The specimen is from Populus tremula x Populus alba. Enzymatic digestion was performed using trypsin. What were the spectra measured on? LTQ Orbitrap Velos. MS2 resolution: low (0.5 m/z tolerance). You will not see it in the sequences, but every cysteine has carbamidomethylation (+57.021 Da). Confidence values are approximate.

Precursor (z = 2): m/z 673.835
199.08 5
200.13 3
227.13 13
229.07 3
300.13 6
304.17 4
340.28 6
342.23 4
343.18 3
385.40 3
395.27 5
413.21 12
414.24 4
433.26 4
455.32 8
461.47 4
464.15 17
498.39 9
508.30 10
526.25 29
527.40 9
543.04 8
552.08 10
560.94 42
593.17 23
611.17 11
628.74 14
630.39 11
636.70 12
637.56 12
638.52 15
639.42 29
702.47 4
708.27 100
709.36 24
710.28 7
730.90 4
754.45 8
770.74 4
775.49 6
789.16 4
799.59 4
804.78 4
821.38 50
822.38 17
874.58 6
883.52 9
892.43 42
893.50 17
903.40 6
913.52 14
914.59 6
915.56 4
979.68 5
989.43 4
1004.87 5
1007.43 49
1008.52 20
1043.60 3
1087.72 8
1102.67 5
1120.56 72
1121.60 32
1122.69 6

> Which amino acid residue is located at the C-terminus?
Arginine, i.e. R.

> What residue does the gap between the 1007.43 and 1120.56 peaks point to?
With a residue mass of 113.08, leucine or isoleucine (L/I) matches the gap of 113.13.

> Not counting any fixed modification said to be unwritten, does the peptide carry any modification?
None to report.

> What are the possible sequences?
IILDALDECER
Confidence: confident

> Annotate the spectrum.
- 304.17: y2
- 464.15: y3
- 593.17: y4
- 708.27: y5
- 821.38: y6
- 892.43: y7
- 1007.43: y8
- 1120.56: y9
- 560.94: y9++
- 227.13: b2
- 340.28: b3
- 455.32: b4
- 526.25: b5
- 639.42: b6
- 754.45: b7
- 883.52: b8
- 1043.60: b9
- 989.43: y8-H2O
- 508.30: b5-H2O
- 527.40: b5 iso1
- 709.36: y5 iso1
- 822.38: y6 iso1
- 893.50: y7 iso1
- 1008.52: y8 iso1
- 1121.60: y9 iso1